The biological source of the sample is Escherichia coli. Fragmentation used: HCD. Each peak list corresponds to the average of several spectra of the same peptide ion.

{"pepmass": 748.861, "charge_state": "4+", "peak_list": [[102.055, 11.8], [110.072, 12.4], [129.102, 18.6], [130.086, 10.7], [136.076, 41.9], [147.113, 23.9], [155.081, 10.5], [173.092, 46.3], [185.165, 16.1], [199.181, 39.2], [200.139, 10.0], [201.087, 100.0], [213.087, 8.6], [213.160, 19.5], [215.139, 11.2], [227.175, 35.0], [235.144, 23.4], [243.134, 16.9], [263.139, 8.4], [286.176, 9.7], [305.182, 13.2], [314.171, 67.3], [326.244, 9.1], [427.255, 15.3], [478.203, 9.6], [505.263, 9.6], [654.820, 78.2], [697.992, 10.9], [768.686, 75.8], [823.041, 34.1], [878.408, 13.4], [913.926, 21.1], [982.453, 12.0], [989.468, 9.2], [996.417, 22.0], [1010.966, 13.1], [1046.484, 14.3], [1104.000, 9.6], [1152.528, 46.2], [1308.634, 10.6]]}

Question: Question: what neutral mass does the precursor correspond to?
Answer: 2991.415 Da, where the mass equals 4 times (m/z − 1.00728).

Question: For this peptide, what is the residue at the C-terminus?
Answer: Residue: lysine (K).

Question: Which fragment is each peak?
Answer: 147.113 = y1 +K, 305.182 = y3 +SA, 505.263 = y5 +AE, 989.468 = y9, 1308.634 = y11 +YR, 654.820 = y11(2+), 878.408 = y15(2+), 913.926 = y16(2+) +A, 982.453 = y17(2+) +H, 1010.966 = y18(2+) +G, 1046.484 = y19(2+) +A, 697.992 = y19(3+), 1104.000 = y20(2+) +D, 1152.528 = y21(2+) +P, 768.686 = y21(3+), 823.041 = y22(3+) +Y, 201.087 = b2 +AE, 314.171 = b3 +I, 427.255 = b4 +I, 129.102 = y1-H2O, 130.086 = y1-NH3, 200.139 = y2-H2O, 173.092 = a2, 286.176 = a3, 185.165 = IV-CO internal, 199.181 = II-CO internal, 213.087 = PD internal, 213.160 = IV internal, 215.139 = EI-CO internal, 227.175 = II internal, 235.144 = VY-CO internal, 243.134 = EI internal, 263.139 = VY internal, 326.244 = IIV internal, 478.203 = PDAGH internal, 102.055 = immonium E, 110.072 = immonium H, 136.076 = immonium Y

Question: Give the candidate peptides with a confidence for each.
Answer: AEIIVYPDAGHAFNADYRPSYHAESAK [almost certain]